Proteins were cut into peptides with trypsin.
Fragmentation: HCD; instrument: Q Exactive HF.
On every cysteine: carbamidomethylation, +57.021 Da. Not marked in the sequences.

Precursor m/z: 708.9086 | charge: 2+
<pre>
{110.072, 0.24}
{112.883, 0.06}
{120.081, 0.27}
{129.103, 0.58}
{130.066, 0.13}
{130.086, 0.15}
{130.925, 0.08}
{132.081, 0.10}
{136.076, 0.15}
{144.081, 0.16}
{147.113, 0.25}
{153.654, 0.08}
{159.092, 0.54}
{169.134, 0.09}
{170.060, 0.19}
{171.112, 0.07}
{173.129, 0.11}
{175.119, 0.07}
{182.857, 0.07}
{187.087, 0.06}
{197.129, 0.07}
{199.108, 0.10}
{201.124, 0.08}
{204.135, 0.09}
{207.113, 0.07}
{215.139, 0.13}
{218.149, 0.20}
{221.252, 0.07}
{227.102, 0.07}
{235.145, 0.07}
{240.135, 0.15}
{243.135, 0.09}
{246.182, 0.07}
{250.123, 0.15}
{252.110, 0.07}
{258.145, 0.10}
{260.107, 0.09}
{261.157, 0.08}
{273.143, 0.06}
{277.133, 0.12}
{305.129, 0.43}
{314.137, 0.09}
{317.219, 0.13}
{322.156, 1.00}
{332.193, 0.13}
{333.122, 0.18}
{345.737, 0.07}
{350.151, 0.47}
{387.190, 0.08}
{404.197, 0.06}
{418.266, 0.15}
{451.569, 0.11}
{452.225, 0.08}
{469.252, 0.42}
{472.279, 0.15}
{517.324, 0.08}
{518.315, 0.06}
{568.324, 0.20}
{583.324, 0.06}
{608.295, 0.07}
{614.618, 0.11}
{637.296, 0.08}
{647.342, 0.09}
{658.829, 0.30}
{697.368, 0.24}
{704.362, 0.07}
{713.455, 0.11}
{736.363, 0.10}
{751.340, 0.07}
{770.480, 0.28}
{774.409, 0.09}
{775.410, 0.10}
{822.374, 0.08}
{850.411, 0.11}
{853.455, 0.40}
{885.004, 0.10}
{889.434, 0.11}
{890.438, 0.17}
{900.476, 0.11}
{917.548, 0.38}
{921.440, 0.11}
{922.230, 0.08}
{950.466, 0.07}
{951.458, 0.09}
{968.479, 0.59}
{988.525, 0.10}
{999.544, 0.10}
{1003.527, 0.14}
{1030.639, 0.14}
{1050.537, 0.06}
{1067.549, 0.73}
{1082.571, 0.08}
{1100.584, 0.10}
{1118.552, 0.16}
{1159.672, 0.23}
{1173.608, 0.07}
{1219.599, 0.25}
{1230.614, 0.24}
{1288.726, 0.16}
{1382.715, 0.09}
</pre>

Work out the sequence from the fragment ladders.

Converting the precursor at m/z 708.9086 (2+) to neutral mass gives 1415.803 Da.

Start at 19.018 (water plus a proton) and follow the y series from the C-terminus:
y1 147.113: +128.095 = K
y2 218.149: +71.036 = A
y3 317.219: +99.070 = V
y4 418.266: +101.047 = T
y? 713.455: +295.189 = an unassigned stretch
y? 770.480: +57.025 = G
y? 917.548: +147.068 = F
y? 1030.639: +113.091 = L/I
y? 1159.672: +129.033 = E
y? 1288.726: +129.054 = E
Last y -> MH+ (whole peptide): 128.08 = K

b series from the N-terminal end, starting value H+ (1.007):
b2 258.145: +257.138 = maybe E + K, or R + T; order not shown
b3 387.190: +129.045 = E
b5 647.342: +260.152 = maybe F + L/I; order not shown
b6 704.362: +57.020 = G
b8 900.476: +196.114 = maybe P + V; order not shown
b9 999.544: +99.068 = V

These singly charged ions give only part of the sequence: KEELFG[gap 196.114]VTVAK. L is written for L/I.

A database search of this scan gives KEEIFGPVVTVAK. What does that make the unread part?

196.114: PV, 196.121 by calculation
Total: 1415.802 Da calculated, 1415.803 Da from the precursor.

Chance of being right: 99%
Marked peaks: 120.08 = imm F, 129.10 = y1-H2O+, 130.09 = y1-NH3+, 147.11 = y1+, 201.12 = y2-NH3+, 218.15 = y2+, 240.14 = b2-H2O+, 258.15 = b2+, 317.22 = y3+, 387.19 = b3+, 418.27 = y4+, 647.34 = b5+, 704.36 = b6+, 713.46 = y7+, 770.48 = y8+, 900.48 = b8+, 917.55 = y9+, 999.54 = b9+, 1030.64 = y10+, 1159.67 = y11+, 1288.73 = y12+